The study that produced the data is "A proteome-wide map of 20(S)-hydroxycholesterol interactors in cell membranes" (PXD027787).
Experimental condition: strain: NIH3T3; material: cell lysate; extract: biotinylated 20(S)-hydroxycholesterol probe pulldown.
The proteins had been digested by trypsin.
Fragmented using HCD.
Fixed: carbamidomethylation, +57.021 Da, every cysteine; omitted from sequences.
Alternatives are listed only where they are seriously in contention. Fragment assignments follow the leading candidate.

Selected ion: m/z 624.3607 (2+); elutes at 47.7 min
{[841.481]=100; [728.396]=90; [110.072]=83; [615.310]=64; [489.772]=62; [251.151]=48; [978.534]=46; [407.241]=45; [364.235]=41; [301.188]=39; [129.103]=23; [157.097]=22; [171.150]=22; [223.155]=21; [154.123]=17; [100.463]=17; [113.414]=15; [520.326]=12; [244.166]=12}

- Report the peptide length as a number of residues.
  It has 11 residues.

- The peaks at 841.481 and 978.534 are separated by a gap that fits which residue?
  Gap: 137.053 | Match: histidine (H) | Residue mass: 137.059

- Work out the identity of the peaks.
  y2 (244.166), y3 (301.188), y6 (615.310), y7 (728.396), y8 (841.481), y9 (978.534), y9++ (489.772), b1 (157.097), b3 (407.241), b4 (520.326), a1 (129.103), internal LH-CO (223.155), internal LH (251.151), internal LHL (364.235), imm H (110.072)

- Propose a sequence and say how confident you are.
  (carb)-ILHLLGQEGPK
Probability: 90%

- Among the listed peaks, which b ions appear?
  b1, b3 and b4.

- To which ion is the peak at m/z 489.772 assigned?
  Identity of m/z 489.772: y9++ - the last 9 residues (HLLGQEGPK), charge 2+.

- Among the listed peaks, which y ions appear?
  y2, y3, y6, y7, y8 and y9.